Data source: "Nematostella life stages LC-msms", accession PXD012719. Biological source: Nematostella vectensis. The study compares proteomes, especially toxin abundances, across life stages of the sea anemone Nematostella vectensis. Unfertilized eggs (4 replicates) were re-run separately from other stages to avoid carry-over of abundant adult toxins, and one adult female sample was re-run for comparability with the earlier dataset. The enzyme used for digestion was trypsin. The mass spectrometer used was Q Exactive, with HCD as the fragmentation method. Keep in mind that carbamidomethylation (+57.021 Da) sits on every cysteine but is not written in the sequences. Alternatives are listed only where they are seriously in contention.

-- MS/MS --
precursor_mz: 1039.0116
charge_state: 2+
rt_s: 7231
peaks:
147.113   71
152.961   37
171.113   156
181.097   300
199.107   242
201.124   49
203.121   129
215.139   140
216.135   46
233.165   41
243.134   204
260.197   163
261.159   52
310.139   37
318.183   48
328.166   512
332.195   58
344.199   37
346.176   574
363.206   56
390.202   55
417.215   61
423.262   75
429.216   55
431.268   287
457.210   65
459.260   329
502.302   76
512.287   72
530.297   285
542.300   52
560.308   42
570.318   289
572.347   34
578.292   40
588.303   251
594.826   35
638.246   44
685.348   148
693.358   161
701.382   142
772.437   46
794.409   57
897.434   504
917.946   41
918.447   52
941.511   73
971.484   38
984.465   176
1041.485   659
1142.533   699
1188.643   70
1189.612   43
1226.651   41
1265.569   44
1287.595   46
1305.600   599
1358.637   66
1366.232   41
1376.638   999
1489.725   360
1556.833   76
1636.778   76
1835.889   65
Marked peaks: nothing assigned
Call: none found
Precursor neutral mass: 2076.009 Da